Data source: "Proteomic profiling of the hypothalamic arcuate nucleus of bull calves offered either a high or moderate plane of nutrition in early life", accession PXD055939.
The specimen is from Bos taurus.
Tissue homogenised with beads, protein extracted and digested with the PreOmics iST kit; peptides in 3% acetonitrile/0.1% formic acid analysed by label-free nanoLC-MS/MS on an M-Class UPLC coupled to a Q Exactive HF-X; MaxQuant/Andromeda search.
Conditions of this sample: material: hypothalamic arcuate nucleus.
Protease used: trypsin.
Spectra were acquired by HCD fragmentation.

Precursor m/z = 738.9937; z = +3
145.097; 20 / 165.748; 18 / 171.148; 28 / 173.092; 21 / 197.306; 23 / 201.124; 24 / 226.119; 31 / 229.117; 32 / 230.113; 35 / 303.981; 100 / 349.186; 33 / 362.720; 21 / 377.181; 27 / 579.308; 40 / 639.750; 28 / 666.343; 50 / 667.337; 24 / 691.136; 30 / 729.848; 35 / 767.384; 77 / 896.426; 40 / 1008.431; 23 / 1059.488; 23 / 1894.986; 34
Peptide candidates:
  TAGFPESESYSYETSTTTTR - 0.90
Molecular formula: C94H139N23O39 | Precursor mass error: -0.4 ppm | Matched intensity: 45% | Species: Bos taurus | Observed mass: 2213.959 Da | Stretches of unproven order: T1-A2, P5-S11, T16-R20
Peak assignments:
a2: 145.097
b2: 173.092
b3: 230.113
a4: 349.186
b4: 377.181
y5: 579.308
y6: 666.343
y7: 767.384
y8: 896.426
y9: 1059.488